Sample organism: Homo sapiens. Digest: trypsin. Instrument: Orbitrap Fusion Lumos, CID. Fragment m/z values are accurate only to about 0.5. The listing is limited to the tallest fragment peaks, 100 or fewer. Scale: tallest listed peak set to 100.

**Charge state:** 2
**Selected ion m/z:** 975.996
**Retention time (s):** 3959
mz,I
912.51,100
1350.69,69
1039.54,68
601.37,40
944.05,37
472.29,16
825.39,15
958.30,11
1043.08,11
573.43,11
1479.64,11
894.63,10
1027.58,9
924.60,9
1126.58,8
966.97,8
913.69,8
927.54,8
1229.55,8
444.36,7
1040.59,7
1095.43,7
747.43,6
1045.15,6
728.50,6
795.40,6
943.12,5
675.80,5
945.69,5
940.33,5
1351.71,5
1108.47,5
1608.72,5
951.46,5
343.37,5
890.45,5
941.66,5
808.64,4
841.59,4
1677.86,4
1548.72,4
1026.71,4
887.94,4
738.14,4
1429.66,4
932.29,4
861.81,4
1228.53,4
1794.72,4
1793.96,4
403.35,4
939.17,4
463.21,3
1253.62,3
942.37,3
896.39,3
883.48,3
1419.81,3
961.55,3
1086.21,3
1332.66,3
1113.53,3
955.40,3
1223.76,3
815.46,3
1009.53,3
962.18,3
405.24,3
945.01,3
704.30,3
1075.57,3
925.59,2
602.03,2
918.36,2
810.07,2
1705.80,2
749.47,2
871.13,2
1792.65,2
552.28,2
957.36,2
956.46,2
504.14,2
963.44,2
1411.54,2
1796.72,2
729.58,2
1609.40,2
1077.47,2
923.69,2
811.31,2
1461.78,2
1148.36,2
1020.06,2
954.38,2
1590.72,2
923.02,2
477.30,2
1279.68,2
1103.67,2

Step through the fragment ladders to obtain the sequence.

Precursor record: m/z 975.996 | charge 2+ | neutral mass 1949.977 Da.

The y series is read from the C-terminus and starts from water plus a proton (19.018):
y 403.35: +384.33 = a gap of unknown composition
y 728.50: +325.15 = a gap of unknown composition
y 825.39: +96.89 = P
y 912.51: +87.12 = S
y 1027.58: +115.07 = D
y 1253.62: +226.04 = a gap (could be E + P, or L/I + L/I, in either order)
y 1350.69: +97.07 = P
y 1479.64: +128.95 = E
y 1608.72: +129.08 = E
From: last y ion; to: whole peptide (MH+); difference: 342.26 = L/I with the terminal +229.16

b ions in order from the N-terminus, measured from a proton (1.007):
b1 343.37: +342.36 = L/I with the terminal +229.16
b2 472.29: +128.92 = E
b3 601.37: +129.08 = E
b5 795.40: +194.03 = a gap (could be G + H, or P + P, in either order)
b6 924.60: +129.20 = E
b7 1039.54: +114.94 = D
b8 1126.58: +87.04 = S
b9 1223.76: +97.18 = P
b11 1419.81: +196.05 = a gap (could be P + V, in either order)
b12 1548.72: +128.91 = E
b13 1677.86: +129.14 = E
Between the last b ion and the whole peptide (MH+ - H2O): 255.11 = a gap (could be R + V, in either order)

Across the two ladders, b 795.40 to the complement of y 1253.62: 97.03 = P

The steps fix [+229.1629]-LEEPPEDSP[gap 196.05]EE[gap 255.11], where a mass stands for residues that they leave open. Leu and Ile weigh the same, so both are written L.

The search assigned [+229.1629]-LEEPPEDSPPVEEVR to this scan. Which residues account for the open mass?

196.05 = PV (calculated 196.121)
255.11 = VR (calculated 255.170)
The whole peptide comes to 1949.978 Da, against 1949.977 measured.

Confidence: very high
Ions assigned: 912.51 [y8]; 1350.69 [y12]; 1039.54 [b7]; 601.37 [b3]; 472.29 [b2]; 825.39 [y7]; 573.43 [a3]; 1479.64 [y13]; 894.63 [y8-H2O]; 1027.58 [y9]; 924.60 [b6]; 1126.58 [b8]; 913.69 [y8 M+1]; 444.36 [a2]; 1040.59 [b7 M+1]; 728.50 [y6]; 795.40 [b5]; 1351.71 [y12 M+1]; 1108.47 [b8-H2O]; 1608.72 [y14]; 343.37 [b1]; 1677.86 [b13]; 1548.72 [b12]; 403.35 [y3]; 1253.62 [y11]; 1419.81 [b11]; 1332.66 [y12-H2O]; 1223.76 [b9]; 1009.53 [y9-H2O]; 925.59 [b6 M+1]; 729.58 [y6 M+1]; 1461.78 [y13-H2O]; 1590.72 [y14-H2O]